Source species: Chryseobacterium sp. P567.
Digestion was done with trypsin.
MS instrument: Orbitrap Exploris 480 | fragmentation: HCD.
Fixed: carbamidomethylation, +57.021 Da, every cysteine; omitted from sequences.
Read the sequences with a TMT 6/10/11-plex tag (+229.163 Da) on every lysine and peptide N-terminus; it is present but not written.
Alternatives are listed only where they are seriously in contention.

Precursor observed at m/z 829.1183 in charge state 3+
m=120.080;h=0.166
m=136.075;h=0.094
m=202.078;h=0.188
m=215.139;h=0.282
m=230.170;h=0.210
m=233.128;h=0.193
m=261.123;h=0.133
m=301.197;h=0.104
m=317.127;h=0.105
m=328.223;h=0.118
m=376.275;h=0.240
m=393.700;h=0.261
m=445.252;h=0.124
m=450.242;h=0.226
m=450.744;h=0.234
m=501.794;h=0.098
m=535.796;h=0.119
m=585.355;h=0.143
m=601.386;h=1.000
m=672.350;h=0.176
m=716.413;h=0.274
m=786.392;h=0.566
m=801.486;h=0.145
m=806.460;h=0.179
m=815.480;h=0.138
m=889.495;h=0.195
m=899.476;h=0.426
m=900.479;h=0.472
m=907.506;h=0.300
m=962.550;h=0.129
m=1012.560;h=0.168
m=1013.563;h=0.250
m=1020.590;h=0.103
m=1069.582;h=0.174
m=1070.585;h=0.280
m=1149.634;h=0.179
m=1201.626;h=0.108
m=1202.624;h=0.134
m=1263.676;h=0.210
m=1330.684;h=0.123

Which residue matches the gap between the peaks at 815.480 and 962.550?
A residue mass of 147.068, that of phenylalanine (F), matches the observed gap of 147.070.

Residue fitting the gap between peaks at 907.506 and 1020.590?
The gap equals 113.084 and corresponds to leucine or isoleucine (L/I), which has a residue mass of 113.084.

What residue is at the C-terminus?
Residue: lysine (K).

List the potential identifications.
IQYTATIENPYFVDPQK 0.99

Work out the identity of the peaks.
120.080  imm. F
136.075  imm. Y
230.170  intact tag
301.197  y3++
376.275  y1
601.386  y3
672.350  y15+++
716.413  y4
806.460  b5
815.480  y5
889.495  b6-H2O
907.506  b6
962.550  y6
1020.590  b7
1149.634  b8
1263.676  b9